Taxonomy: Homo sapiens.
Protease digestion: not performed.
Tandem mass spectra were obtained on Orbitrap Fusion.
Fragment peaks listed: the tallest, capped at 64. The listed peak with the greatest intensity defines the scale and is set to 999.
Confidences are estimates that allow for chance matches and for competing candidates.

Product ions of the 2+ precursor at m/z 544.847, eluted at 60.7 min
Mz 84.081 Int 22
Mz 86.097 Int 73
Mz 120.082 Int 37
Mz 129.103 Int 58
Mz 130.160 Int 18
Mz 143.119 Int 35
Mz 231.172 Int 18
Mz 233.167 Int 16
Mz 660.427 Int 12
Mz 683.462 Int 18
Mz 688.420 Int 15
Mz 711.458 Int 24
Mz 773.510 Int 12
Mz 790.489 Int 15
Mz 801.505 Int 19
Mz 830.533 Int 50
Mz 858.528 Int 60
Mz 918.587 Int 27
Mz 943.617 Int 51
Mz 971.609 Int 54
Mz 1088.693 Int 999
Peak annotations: {"y2": 231.172, "y7": 790.489, "y8": 918.587, "b7": 711.458, "b8": 858.528, "b9": 971.609, "a2": 143.119, "a7": 683.462, "a8": 830.533, "a9": 943.617, "prec": 1088.693, "imm K-NH3": 84.081, "imm L/I": 86.097, "imm F": 120.082}
Peptide matches:
  GLKGKNIFLV - fair, 75%
  KKGNIFIGIV - speculative, 25%
More than one sequence is compatible with the scan.
Neutral mass: 1087.679 Da